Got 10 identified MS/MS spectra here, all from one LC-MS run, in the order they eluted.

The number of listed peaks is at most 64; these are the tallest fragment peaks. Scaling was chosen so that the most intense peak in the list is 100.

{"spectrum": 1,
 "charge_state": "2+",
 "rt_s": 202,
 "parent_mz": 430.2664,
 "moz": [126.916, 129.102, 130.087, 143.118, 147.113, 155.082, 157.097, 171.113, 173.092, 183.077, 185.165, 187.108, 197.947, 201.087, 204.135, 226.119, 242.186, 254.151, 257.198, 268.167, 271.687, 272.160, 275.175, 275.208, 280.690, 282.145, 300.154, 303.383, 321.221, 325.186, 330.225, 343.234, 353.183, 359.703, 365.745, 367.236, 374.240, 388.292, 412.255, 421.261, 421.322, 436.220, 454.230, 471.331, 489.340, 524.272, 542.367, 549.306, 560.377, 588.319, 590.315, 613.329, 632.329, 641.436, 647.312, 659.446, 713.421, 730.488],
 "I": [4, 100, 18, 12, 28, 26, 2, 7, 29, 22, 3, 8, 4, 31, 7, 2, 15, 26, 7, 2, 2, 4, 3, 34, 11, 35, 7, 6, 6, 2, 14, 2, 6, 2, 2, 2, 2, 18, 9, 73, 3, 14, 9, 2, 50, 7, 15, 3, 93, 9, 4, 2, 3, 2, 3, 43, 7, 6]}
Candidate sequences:
1. EAVATIKK [high]
Modified residues: none
Molecular formula: C38H70N10O12
Error: +0.9 ppm
Bonds covered: 7 of 7
Explained peaks: y1 at 147.113 | y2 at 275.208 | y3 at 388.292 | y4 at 489.340 | y5 at 560.377 | y5(2+) at 280.690 | y6 at 659.446 | y6(2+) at 330.225 | y7 at 730.488 | y7(2+) at 365.745 | b2 at 201.087 | b3 at 300.154 | b7 at 713.421 | y1-18 at 129.102 | y1-17 at 130.087 | y2-18 at 257.198 | y4-18 at 471.331 | y5-18 at 542.367 | y5-18(2+) at 271.687 | y6-18 at 641.436 | y6-18(2+) at 321.221 | b2-18 at 183.077 | b3-18 at 282.145 | b4-18 at 353.183 | b5-18 at 454.230 | a2 at 173.092 | a3 at 272.160 | precursor-18(2+) at 421.261 | internal-AV-28 at 143.118 | internal-AV at 171.113 | internal-IK at 242.186 | internal-TIK at 343.234

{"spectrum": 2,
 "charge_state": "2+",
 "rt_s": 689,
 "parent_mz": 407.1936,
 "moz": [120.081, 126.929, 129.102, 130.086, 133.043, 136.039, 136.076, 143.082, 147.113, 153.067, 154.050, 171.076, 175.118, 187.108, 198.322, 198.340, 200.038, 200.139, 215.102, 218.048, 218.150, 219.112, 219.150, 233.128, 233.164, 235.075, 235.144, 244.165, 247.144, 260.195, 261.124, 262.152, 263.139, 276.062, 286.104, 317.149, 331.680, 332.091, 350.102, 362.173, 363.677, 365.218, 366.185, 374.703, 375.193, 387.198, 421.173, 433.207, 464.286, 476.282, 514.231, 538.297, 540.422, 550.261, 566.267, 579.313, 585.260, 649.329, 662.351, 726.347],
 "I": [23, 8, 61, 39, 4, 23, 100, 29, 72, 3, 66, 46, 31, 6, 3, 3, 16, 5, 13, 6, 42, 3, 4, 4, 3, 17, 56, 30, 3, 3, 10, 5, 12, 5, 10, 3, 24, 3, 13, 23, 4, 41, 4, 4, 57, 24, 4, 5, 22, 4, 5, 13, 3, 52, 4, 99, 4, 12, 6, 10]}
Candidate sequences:
1. SM[Oxidation]DVFAK [high]
Modified residues: oxidation on M2
Molecular formula: C35H56N8O12S
Error: -1.5 ppm
Bonds covered: 6 of 6
Explained peaks: y1 at 147.113 | y2 at 218.150 | y3 at 365.218 | y4 at 464.286 | y5 at 579.313 | y6 at 726.347 | y6(2+) at 363.677 | b2 at 235.075 | b3 at 350.102 | y1-18 at 129.102 | y1-17 at 130.086 | y2-18 at 200.139 | y6-64 at 662.351 | y6-64(2+) at 331.680 | b2-64 at 171.076 | b3-64 at 286.104 | b3-18 at 332.091 | precursor-64(2+) at 375.193 | internal-DVF at 362.173 | internal-DVFA at 433.207 | immonium F at 120.081

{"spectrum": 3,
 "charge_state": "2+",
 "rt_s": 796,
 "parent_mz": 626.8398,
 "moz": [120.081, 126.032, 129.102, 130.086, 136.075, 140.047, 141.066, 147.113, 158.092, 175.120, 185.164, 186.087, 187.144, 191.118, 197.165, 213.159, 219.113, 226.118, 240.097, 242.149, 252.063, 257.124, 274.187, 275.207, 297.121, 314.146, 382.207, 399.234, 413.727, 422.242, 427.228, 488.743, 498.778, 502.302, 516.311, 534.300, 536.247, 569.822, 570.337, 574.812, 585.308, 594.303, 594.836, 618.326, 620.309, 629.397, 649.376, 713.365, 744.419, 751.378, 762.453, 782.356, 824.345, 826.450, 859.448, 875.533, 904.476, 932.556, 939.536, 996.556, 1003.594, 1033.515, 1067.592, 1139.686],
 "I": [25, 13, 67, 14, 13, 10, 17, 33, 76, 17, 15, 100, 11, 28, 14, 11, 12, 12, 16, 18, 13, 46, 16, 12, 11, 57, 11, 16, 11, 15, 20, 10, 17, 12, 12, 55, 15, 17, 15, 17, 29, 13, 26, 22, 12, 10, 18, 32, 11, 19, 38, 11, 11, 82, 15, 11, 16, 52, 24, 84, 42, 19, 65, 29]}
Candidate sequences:
1. NAAGIIQYM[Oxidation]KK [high]
Modified residues: oxidation on M9
Molecular formula: C55H93N15O16S
Error: +0.4 ppm
Bonds covered: 10 of 10
Explained peaks: y1 at 147.113 | y2 at 275.207 | y3 at 422.242 | y4 at 585.308 | y5 at 713.365 | y6 at 826.450 | y6(2+) at 413.727 | y7 at 939.536 | y8 at 996.556 | y8(2+) at 498.778 | y9 at 1067.592 | y9(2+) at 534.300 | y10(2+) at 569.822 | b2 at 186.087 | b3 at 257.124 | b4 at 314.146 | b5 at 427.228 | y1-18 at 129.102 | y1-17 at 130.086 | y6-64 at 762.453 | y7-64 at 875.533 | y8-64 at 932.556 | y9-64 at 1003.594 | y9-64(2+) at 502.302 | b3-17 at 240.097 | b4-17 at 297.121 | a2 at 158.092 | a5 at 399.234 | precursor-64(2+) at 594.836 | precursor-17(2+) at 618.326 | internal-IQ at 242.149 | immonium Y at 136.075

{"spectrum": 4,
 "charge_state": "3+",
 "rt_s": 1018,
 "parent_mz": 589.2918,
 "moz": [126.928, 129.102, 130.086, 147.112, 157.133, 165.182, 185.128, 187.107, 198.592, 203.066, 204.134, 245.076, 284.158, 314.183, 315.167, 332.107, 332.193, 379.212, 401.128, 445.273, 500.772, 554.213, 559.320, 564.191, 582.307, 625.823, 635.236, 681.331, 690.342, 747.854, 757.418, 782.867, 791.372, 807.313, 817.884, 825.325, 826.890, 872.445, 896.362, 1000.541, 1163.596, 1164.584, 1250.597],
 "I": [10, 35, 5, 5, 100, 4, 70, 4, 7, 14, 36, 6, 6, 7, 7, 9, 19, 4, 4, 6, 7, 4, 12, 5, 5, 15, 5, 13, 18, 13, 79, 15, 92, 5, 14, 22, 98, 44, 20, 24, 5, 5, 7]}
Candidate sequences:
1. IASDESYKDPTNLQGK [high]
Modified residues: none
Molecular formula: C75H120N20O29
Error: +0.3 ppm
Bonds covered: 14 of 15
Explained peaks: y1 at 147.112 | y2 at 204.134 | y3 at 332.193 | y4 at 445.273 | y5 at 559.320 | y7 at 757.418 | y7(2+) at 379.212 | y8 at 872.445 | y9 at 1000.541 | y9(2+) at 500.772 | y10 at 1163.596 | y10(2+) at 582.307 | y11(2+) at 625.823 | y12(2+) at 690.342 | y13(2+) at 747.854 | y14(2+) at 791.372 | y15(2+) at 826.890 | b2 at 185.128 | y1-18 at 129.102 | y1-17 at 130.086 | y2-17 at 187.107 | y3-18 at 314.183 | y3-17 at 315.167 | y12-18(2+) at 681.331 | y14-17(2+) at 782.867 | y15-18(2+) at 817.884 | a2 at 157.133 | internal-SD at 203.066 | internal-DE at 245.076 | internal-SDE at 332.107

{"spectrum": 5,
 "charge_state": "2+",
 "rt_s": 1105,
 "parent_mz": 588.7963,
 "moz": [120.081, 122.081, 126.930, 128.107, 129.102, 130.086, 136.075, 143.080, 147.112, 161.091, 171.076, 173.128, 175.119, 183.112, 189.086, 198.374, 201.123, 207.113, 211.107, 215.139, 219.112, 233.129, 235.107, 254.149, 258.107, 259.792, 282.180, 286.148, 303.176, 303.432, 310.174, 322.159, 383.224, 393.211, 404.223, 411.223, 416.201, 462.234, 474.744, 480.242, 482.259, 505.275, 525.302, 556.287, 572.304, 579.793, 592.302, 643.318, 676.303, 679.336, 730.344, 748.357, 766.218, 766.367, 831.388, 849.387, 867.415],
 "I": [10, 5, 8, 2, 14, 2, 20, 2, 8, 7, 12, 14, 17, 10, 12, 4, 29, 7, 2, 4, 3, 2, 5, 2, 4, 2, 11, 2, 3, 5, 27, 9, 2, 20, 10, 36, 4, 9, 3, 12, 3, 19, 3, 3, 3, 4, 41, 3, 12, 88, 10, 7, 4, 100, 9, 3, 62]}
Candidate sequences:
1. [Gln->pyro-Glu]-QVVTSSSTTQR [high]
Modified residues: cyclisation to pyroglutamate on the N-terminus
Molecular formula: C47H81N15O20
Error: -0.2 ppm
Bonds covered: 9 of 10
Explained peaks: y1 at 175.119 | y2 at 303.176 | y3 at 404.223 | y4 at 505.275 | y5 at 592.302 | y6 at 679.336 | y7 at 766.367 | y8 at 867.415 | b2 at 211.107 | b3 at 310.174 | b4 at 411.223 | y2-17 at 286.148 | y7-18 at 748.357 | y9-18(2+) at 474.744 | b4-18 at 393.211 | b5-18 at 480.242 | a2 at 183.112 | a3 at 282.180 | precursor-18(2+) at 579.793 | internal-TS-28 at 161.091 | internal-TS-18 at 171.076 | internal-VT-28 at 173.128 | internal-TS at 189.086 | internal-VT at 201.123

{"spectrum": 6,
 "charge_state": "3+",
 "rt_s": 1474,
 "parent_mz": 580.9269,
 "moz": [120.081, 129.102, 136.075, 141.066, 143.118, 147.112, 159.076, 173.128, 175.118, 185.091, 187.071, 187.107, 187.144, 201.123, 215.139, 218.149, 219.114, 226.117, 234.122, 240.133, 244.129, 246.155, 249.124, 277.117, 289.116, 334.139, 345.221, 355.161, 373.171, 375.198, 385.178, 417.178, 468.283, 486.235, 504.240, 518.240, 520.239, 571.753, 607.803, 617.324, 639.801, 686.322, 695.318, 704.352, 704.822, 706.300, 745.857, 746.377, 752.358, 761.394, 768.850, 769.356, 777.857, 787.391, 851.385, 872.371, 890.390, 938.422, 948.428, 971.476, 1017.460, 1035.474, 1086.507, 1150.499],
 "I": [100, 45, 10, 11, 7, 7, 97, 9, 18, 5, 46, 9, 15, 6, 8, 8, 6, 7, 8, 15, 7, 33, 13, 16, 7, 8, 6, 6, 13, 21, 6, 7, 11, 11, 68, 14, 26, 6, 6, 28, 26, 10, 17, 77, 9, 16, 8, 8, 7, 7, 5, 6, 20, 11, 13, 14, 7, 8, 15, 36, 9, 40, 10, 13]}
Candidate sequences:
1. DAFEKDPSM[Oxidation]SLEEAR [fairly high]
Modified residues: oxidation on M9
Molecular formula: C72H113N19O29S
Error: -4.8 ppm
Bonds covered: 13 of 14
Explained peaks: y1 at 175.118 | y2 at 246.155 | y3 at 375.198 | y4 at 504.240 | y5 at 617.324 | y6 at 704.352 | y7 at 851.385 | y8 at 938.422 | y9 at 1035.474 | y9(2+) at 518.240 | y10 at 1150.499 | y11(2+) at 639.801 | y13(2+) at 777.857 | b2 at 187.071 | b3 at 334.139 | b6 at 706.300 | b8 at 890.390 | y7-64 at 787.391 | y9-64 at 971.476 | y9-18 at 1017.460 | y10-64 at 1086.507 | y11-64(2+) at 607.803 | y12-18(2+) at 695.318 | y13-64(2+) at 745.857 | y13-18(2+) at 768.850 | b8-18 at 872.371 | a2 at 159.076 | internal-SL-28 at 173.128 | internal-PS at 185.091 | internal-SL at 201.123 | internal-AF at 219.114 | internal-KD at 244.129 | internal-FE-28 at 249.124 | internal-FE at 277.117 | internal-EKD-18 at 355.161 | internal-EKD at 373.171 | internal-FEKD at 520.239 | immonium F at 120.081 | y13-18(2+)+i at 769.356

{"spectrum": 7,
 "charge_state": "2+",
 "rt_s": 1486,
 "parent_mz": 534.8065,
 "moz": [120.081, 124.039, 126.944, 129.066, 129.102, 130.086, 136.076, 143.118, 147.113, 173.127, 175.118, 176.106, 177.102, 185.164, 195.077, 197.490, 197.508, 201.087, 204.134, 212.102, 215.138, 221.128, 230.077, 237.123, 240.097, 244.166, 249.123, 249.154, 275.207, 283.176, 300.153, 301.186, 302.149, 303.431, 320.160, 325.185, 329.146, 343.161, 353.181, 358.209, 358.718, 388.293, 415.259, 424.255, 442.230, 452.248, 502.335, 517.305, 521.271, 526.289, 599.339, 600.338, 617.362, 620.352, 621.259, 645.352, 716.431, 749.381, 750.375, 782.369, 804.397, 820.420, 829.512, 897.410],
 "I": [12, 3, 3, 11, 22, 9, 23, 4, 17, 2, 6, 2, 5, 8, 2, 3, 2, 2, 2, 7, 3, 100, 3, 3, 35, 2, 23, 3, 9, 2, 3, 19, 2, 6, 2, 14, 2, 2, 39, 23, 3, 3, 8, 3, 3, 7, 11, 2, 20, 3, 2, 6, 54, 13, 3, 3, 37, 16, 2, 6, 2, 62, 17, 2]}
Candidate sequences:
1. [Gln->pyro-Glu]-QQLVDNLKK [high]
Modified residues: cyclisation to pyroglutamate on the N-terminus
Molecular formula: C47H81N13O15
Error: +0.9 ppm
Bonds covered: 7 of 8
Explained peaks: y1 at 147.113 | y2 at 275.207 | y3 at 388.293 | y4 at 502.335 | y5 at 617.362 | y6 at 716.431 | y6(2+) at 358.718 | y7 at 829.512 | y7(2+) at 415.259 | b2 at 240.097 | b3 at 353.181 | b4 at 452.248 | y1-18 at 129.102 | y1-17 at 130.086 | y5-17 at 600.338 | a2 at 212.102 | a3 at 325.185 | a4 at 424.255 | precursor-17(2+) at 526.289 | internal-VDN at 329.146 | internal-DNL at 343.161 | internal-LVDN at 442.230
Probably mixed in: TFAEVYGPGK, 2+, precursor 534.77. Ions: y2 at 204.134 | b2 at 249.123 | y3 at 301.186 | b3 at 320.160 | y4 at 358.209 | y5 at 521.271 | y7 at 749.381 | y8 at 820.420

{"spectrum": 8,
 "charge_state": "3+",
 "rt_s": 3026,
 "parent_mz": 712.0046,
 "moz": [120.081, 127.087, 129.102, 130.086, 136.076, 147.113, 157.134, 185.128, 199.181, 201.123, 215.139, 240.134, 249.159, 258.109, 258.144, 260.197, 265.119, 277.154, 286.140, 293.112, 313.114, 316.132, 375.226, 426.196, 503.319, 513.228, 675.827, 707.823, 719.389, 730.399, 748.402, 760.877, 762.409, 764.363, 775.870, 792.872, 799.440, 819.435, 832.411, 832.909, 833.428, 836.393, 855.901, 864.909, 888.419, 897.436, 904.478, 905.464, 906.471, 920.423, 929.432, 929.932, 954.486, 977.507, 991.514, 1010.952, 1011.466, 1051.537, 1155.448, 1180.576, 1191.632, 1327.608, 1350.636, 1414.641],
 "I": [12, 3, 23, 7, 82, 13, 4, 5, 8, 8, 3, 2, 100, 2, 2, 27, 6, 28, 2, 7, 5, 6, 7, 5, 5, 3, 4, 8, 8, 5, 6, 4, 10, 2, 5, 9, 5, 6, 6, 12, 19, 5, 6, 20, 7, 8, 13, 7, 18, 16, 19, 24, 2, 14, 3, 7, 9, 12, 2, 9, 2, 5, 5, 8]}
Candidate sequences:
1. LYEGSGLSMEFSNSEKDLK [high]
Modified residues: none
Molecular formula: C92H144N22O34S
Error: -0.8 ppm
Bonds covered: 14 of 18
Explained peaks: y1 at 147.113 | y2 at 260.197 | y3 at 375.226 | y4 at 503.319 | y6 at 719.389 | y7 at 833.428 | y11 at 1327.608 | y12 at 1414.641 | y12(2+) at 707.823 | y13(2+) at 764.363 | y14(2+) at 792.872 | y15(2+) at 836.393 | y16(2+) at 864.909 | y17(2+) at 929.432 | y18(2+) at 1010.952 | b2 at 277.154 | y1-18 at 129.102 | y1-17 at 130.086 | y16-18(2+) at 855.901 | b9-18 at 920.423 | a2 at 249.159 | internal-LS at 201.123 | internal-EK-18 at 240.134 | internal-EK at 258.144 | internal-YE-28 at 265.119 | internal-YE at 293.112 | immonium F at 120.081 | immonium Y at 136.076 | y17(2+)+i at 929.932

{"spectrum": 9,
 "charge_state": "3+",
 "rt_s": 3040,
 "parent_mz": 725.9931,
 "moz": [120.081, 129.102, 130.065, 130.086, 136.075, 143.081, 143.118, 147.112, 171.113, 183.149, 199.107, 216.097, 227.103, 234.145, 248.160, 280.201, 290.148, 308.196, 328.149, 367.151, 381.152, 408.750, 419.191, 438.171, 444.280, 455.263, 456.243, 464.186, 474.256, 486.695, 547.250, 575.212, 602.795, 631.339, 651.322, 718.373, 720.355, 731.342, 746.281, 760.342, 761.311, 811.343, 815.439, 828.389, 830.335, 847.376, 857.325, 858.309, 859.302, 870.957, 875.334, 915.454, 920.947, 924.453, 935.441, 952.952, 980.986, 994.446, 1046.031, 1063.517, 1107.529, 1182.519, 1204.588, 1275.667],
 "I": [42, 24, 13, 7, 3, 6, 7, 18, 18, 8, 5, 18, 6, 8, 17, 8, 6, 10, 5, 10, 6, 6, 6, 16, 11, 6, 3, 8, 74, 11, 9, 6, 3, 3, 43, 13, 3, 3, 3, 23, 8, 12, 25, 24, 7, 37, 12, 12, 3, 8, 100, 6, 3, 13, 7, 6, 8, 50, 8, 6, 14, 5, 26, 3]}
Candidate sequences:
1. TPGDM[Oxidation]GWNPPIFSGNDPETK [high]
Modified residues: oxidation on M5
Molecular formula: C95H138N24O33S
Error: -0.2 ppm
Bonds covered: 11 of 19
Explained peaks: y1 at 147.112 | y2 at 248.160 | y4 at 474.256 | y7 at 760.342 | y8 at 847.376 | y9 at 994.446 | y10 at 1107.529 | y11 at 1204.588 | y11(2+) at 602.795 | y12(2+) at 651.322 | b2 at 199.107 | b6 at 575.212 | b8 at 875.334 | b11 at 1182.519 | y1-18 at 129.102 | y1-17 at 130.086 | y4-18 at 456.243 | b8-18 at 857.325 | b8-17 at 858.309 | a2 at 171.113 | internal-PE at 227.103 | internal-PPI at 308.196 | internal-PET at 328.149 | internal-PPIF at 455.263 | immonium F at 120.081

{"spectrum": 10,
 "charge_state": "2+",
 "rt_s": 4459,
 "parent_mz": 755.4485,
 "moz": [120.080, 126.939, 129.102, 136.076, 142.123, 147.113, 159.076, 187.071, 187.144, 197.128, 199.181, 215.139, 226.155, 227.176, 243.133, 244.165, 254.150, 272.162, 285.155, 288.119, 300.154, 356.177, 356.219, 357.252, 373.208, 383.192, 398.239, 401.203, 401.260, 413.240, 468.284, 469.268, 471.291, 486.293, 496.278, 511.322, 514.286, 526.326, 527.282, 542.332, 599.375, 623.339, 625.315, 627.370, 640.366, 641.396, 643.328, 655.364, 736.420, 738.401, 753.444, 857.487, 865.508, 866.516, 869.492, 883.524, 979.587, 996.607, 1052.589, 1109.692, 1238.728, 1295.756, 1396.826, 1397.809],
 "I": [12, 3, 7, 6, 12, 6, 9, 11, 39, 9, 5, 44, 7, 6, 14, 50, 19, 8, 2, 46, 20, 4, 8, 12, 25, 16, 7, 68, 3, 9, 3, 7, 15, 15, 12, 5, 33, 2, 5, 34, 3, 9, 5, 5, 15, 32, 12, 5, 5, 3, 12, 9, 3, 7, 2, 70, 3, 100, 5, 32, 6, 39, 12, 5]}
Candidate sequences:
1. ITGEILEIVANLPK [high]
Modified residues: none
Molecular formula: C69H120N16O21
Error: +0.7 ppm
Bonds covered: 11 of 13
Explained peaks: y1 at 147.113 | y2 at 244.165 | y3 at 357.252 | y4 at 471.291 | y5 at 542.332 | y6 at 641.396 | y8 at 883.524 | y9 at 996.607 | y10 at 1109.692 | y11 at 1238.728 | y12 at 1295.756 | b2 at 215.139 | b3 at 272.162 | b4 at 401.203 | b5 at 514.286 | b6 at 627.370 | b8 at 869.492 | y1-18 at 129.102 | y2-18 at 226.155 | y8-18 at 865.508 | y9-17 at 979.587 | b2-18 at 197.128 | b3-18 at 254.150 | b4-18 at 383.192 | b5-18 at 496.278 | b7-18 at 738.401 | a2 at 187.144 | a4 at 373.208 | a5 at 486.293 | a6 at 599.375 | internal-TG at 159.076 | internal-GE at 187.071 | internal-IL-28 at 199.181 | internal-IL at 227.176 | internal-EI at 243.133 | internal-VAN at 285.155 | internal-TGE at 288.119 | internal-GEI at 300.154 | internal-EIL at 356.219 | internal-IVAN at 398.239 | internal-GEIL at 413.240

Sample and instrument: Cleavage enzyme: trypsin. Precursor fragmentation: HCD.